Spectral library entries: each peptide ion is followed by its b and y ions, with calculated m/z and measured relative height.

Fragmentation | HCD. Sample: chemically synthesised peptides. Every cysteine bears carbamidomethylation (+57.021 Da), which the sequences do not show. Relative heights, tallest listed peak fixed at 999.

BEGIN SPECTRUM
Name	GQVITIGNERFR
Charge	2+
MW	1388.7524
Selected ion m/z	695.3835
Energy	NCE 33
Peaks
175.1190; 176 = y1
186.0873; 999 = b2
285.1557; 705 = b3
322.1874; 118 = y2
478.2885; 118 = y3
496.7672; 118 = y8^2
499.2875; 59 = b5
553.3093; 176 = y9^2
602.8435; 176 = y10^2
778.3954; 176 = y6
891.4796; 59 = y7
992.5272; 176 = y8
1105.6113; 118 = y9
END SPECTRUM

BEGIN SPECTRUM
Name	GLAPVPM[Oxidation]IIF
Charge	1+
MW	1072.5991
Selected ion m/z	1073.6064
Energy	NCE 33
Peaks
171.1128; 30 = b2
242.1499; 60 = b3
279.1703; 20 = y2
339.2027; 130 = b4
392.2544; 10 = y3
438.2711; 70 = b5
535.3239; 40 = b6
539.2898; 30 = y4
636.3425; 999 = y5
682.3593; 30 = b7
735.4109; 20 = y6
795.4433; 40 = b8
832.4637; 100 = y7
903.5009; 20 = y8
908.5274; 20 = b9
END SPECTRUM

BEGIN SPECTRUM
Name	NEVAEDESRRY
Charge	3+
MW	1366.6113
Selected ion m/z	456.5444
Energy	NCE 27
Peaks
244.0928; 170 = b2
291.1613; 30 = y4^2
343.1612; 50 = b3
355.6826; 60 = y5^2
413.1961; 120 = y6^2
477.7174; 160 = y7^2
513.2360; 999 = y8^2
562.7702; 829 = y9^2
627.2914; 100 = y10^2
END SPECTRUM

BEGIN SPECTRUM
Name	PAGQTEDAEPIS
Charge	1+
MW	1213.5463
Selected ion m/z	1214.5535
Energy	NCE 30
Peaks
169.0972; 130 = b2
219.1339; 20 = y2
226.1186; 100 = b3
316.1867; 230 = y3
354.1772; 729 = b4
445.2293; 30 = y4
455.2249; 220 = b5
584.2675; 450 = b6
699.2944; 729 = b7
770.3315; 380 = b8
861.3836; 10 = y8
899.3741; 999 = b9
996.4269; 150 = b10
1109.5110; 110 = b11
END SPECTRUM

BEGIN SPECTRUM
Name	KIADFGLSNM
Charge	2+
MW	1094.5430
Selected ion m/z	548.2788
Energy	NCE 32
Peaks
150.0583; 629 = y1
242.1863; 80 = b2
264.1013; 360 = y2
313.2234; 150 = b3
316.6738; 20 = b6^2
351.1333; 120 = y3
416.7318; 40 = b8^2
428.2504; 290 = b4
521.2388; 40 = y5
575.3188; 210 = b5
632.3402; 999 = b6
668.3073; 20 = y6
745.4243; 729 = b7
832.4564; 300 = b8
946.4993; 230 = b9
END SPECTRUM

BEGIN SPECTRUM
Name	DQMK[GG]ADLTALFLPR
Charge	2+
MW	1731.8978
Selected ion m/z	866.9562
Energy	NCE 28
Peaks
175.1190; 80 = y1
244.0928; 420 = b2
272.1717; 579 = y2
375.1333; 90 = b3
385.2558; 390 = y3
532.3242; 280 = y4
617.2712; 230 = b4
645.4083; 140 = y5
679.8932; 270 = y11^2
688.3083; 120 = b5
716.4454; 210 = y6
745.4134; 509 = y12^2
809.4427; 80 = y13^2
817.4930; 400 = y7
916.4193; 140 = b7
930.5771; 220 = y8
1017.4670; 80 = b8
1045.6040; 649 = y9
1088.5040; 100 = b9
1116.6411; 999 = y10
1201.5881; 100 = b10
1348.6566; 170 = b11
1358.7791; 310 = y11
1461.7406; 140 = b12
1489.8196; 70 = y12
END SPECTRUM

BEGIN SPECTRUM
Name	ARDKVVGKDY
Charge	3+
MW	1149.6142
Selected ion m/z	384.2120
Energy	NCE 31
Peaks
182.0812; 999 = y1
236.1373; 197 = b4^2
285.6715; 118 = b5^2
291.1501; 53 = y5^2
297.1081; 368 = y2
335.2057; 53 = b6^2
343.1725; 210 = b3
363.7165; 79 = b7^2
425.2031; 184 = y3
427.7640; 210 = b8^2
471.2674; 237 = b4
482.2245; 697 = y4
485.2774; 131 = b9^2
570.3358; 210 = b5
581.2930; 210 = y5
669.4042; 184 = b6
726.4257; 618 = b7
END SPECTRUM